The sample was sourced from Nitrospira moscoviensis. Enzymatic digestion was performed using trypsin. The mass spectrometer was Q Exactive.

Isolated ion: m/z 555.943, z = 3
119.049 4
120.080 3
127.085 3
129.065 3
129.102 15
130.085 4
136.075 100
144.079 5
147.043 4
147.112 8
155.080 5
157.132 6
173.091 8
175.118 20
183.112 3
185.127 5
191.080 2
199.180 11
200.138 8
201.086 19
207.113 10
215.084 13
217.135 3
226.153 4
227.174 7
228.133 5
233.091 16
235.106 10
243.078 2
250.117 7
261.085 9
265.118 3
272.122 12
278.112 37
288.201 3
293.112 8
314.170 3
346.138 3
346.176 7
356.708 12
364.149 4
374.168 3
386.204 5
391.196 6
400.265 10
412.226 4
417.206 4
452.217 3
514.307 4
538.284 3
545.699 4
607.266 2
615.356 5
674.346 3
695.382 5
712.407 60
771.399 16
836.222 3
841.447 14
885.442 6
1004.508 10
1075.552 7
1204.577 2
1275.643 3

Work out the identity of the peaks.
- 175.118: y1
- 400.265: y3
- 514.307: y4
- 615.356: y5
- 712.407: y6
- 356.708: y6++
- 841.447: y7
- 1004.508: y8
- 1075.552: y9
- 538.284: y9++
- 1204.577: y10
- 1275.643: y11
- 278.112: b2
- 391.196: b3
- 695.382: y6-NH3
- 412.226: y7-H2O++
- 261.085: b2-NH3
- 374.168: b3-NH3
- 250.117: a2
- 157.132: internal LA-CO
- 173.091: internal AE-CO
- 185.127: internal LA
- 200.138: internal NL-CO
- 201.086: internal AE
- 207.113: internal AY-CO
- 226.153: internal PK
- 228.133: internal NL
- 235.106: internal AY
- 265.118: internal YE-CO
- 272.122: internal AEA
- 293.112: internal YE
- 314.170: internal LAE
- 346.138: internal EAY-H2O
- 364.149: internal EAY
- 136.075: imm Y

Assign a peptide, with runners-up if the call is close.
YNLAEAYEPTNPKR (prob. 99%)

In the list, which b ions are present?
b2 and b3.